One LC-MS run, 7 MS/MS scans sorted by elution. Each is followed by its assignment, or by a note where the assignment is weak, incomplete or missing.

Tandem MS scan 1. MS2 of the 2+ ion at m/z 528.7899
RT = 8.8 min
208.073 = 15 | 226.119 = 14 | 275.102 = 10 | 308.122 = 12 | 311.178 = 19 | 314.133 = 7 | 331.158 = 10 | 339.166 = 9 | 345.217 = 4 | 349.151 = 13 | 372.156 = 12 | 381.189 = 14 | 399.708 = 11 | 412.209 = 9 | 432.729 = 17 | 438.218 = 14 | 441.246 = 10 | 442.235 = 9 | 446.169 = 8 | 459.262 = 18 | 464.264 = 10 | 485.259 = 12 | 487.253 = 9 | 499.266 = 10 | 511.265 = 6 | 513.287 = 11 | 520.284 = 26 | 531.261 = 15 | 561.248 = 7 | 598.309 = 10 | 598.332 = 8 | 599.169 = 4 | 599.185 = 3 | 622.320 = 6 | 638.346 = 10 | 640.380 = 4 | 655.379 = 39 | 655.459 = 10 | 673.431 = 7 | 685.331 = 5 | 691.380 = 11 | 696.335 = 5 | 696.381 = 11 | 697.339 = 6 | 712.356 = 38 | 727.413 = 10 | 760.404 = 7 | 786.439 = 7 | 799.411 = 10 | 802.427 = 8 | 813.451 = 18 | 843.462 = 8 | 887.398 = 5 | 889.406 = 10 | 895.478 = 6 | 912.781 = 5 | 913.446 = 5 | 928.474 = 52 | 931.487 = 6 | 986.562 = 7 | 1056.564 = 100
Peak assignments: nothing assigned
Candidates, best first: no peptide assigned

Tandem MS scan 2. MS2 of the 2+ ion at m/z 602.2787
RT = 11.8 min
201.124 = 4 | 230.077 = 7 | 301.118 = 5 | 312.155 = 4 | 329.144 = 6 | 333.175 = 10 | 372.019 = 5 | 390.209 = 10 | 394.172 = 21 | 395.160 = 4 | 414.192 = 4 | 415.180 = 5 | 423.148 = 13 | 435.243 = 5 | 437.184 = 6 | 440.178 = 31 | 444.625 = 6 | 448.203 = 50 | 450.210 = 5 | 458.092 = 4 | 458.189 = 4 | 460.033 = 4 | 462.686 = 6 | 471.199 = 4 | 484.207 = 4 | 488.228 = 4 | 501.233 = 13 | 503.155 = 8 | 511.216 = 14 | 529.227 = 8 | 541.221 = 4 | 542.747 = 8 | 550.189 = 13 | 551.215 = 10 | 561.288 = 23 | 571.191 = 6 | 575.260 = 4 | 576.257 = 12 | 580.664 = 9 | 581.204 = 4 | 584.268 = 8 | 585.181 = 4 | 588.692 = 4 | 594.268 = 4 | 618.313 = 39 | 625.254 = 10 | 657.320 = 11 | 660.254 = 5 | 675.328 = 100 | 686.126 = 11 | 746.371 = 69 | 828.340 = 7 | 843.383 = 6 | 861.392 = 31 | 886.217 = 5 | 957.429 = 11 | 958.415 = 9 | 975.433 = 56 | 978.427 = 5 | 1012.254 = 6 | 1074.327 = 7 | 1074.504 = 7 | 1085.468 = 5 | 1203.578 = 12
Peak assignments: nothing assigned
Candidates, best first: no reliable match

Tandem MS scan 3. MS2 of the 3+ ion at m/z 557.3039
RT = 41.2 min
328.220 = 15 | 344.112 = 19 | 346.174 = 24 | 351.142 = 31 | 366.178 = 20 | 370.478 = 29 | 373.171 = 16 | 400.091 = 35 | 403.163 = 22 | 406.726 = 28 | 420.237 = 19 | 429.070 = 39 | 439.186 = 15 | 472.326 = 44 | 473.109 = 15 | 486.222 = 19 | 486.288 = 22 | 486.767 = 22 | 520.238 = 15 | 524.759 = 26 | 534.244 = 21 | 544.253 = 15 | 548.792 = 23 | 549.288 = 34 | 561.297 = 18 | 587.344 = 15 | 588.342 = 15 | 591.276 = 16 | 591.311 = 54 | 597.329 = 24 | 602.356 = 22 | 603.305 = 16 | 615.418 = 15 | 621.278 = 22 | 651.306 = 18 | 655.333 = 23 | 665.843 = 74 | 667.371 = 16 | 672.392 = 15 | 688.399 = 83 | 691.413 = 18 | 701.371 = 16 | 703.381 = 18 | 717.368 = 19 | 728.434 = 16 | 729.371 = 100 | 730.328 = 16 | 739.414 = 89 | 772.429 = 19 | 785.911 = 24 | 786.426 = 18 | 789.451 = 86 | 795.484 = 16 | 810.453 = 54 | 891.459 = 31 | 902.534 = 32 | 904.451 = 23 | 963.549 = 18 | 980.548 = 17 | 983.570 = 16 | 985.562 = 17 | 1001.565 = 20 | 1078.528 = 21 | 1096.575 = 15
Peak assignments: nothing assigned
Candidates, best first: none found

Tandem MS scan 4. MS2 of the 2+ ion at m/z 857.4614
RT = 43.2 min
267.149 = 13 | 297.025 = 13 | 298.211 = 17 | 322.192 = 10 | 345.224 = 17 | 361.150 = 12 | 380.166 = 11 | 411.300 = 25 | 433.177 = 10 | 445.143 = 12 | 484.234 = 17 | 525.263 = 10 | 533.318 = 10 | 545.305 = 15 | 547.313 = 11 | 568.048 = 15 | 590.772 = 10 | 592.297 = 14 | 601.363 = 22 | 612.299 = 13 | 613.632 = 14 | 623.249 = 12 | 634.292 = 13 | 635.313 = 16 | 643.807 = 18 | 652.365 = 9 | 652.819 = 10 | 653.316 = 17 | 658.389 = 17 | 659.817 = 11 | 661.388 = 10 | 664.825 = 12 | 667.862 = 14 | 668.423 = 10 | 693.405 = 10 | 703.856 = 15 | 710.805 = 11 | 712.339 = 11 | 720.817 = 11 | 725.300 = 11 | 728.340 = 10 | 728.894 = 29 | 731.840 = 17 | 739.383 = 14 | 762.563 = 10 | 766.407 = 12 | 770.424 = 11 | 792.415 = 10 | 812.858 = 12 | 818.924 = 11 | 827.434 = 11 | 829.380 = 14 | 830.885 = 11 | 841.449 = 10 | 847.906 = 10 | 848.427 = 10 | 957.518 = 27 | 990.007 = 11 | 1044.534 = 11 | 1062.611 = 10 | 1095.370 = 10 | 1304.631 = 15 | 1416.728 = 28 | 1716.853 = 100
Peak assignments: nothing assigned
Candidates, best first: no confident match

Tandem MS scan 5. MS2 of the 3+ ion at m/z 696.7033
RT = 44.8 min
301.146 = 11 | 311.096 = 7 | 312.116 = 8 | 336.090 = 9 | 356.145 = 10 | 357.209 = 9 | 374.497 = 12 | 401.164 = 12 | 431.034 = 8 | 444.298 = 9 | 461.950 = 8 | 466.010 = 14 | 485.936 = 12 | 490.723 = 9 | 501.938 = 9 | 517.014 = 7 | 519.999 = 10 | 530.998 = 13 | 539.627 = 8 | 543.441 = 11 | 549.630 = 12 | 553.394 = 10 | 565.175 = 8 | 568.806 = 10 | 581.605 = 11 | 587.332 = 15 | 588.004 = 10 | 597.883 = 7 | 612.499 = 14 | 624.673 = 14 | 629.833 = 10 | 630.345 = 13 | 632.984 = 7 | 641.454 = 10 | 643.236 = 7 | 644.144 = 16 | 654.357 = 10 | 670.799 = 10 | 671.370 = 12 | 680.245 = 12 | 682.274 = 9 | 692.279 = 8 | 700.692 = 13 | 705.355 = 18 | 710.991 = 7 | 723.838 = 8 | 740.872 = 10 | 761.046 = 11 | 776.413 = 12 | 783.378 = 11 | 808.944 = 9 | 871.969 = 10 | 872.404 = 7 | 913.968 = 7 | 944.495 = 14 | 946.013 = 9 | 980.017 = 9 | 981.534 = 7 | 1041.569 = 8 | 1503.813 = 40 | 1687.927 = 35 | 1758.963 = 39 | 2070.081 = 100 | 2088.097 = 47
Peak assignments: nothing assigned
Candidates, best first: not identified

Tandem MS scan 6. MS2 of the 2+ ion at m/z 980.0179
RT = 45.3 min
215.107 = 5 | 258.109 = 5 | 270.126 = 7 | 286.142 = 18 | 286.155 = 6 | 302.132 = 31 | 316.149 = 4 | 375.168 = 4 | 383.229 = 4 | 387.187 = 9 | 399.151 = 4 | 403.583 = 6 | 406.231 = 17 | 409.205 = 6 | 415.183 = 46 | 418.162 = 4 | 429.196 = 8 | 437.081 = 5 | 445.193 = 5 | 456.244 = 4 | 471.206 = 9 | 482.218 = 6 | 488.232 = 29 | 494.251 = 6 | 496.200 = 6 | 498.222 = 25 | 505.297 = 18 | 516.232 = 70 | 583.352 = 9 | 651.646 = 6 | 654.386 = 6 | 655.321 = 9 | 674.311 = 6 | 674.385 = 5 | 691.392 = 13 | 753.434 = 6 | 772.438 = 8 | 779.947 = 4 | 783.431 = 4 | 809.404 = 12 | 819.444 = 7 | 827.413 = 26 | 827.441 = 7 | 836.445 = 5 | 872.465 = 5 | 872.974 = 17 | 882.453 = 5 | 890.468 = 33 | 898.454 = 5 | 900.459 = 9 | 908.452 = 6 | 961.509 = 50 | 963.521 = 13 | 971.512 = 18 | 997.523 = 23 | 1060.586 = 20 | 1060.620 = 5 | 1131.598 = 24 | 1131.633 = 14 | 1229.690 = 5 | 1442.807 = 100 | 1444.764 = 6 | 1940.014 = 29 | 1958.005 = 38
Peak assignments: nothing assigned
Candidates, best first: none found
Part of the spectrum fits: DVAETPTLAVAAQWVTSAK [z=2] - b3 286.142, y4 406.231, b4 415.183, y5 505.297, b5 516.232, b8 827.413, y8 890.468, b9 898.454, y9 961.509, b10 997.523, y10 1060.586, y14 1442.807

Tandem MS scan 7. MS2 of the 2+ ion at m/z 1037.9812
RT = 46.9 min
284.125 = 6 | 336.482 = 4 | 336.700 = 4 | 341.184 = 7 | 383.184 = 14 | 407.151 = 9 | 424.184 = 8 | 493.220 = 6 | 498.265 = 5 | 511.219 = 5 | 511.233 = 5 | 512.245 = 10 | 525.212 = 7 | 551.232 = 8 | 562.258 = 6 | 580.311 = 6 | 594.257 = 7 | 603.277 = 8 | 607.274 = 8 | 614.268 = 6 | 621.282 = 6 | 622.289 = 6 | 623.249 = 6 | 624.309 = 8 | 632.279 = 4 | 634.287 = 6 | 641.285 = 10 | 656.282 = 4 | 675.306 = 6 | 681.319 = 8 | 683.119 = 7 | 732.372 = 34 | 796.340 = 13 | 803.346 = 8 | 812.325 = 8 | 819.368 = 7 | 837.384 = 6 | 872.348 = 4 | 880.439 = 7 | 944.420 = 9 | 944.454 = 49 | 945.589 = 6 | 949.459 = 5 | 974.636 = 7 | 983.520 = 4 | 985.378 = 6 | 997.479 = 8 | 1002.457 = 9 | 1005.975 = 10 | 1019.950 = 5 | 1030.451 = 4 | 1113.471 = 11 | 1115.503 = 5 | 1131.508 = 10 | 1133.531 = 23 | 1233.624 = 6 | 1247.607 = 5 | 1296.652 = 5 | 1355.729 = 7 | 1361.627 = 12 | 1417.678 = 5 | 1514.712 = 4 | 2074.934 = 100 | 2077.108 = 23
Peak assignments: nothing assigned
Candidates, best first: not identified

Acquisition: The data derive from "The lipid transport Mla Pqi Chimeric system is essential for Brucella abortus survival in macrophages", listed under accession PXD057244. The sample originates from Brucella abortus. Conditions of this sample: material: cell lysate; extract: Strep-tag affinity pull-down of MpcA (MagStrep XT beads). Enzyme used for proteolysis: trypsin. Mass spectrometer: timsTOF Pro.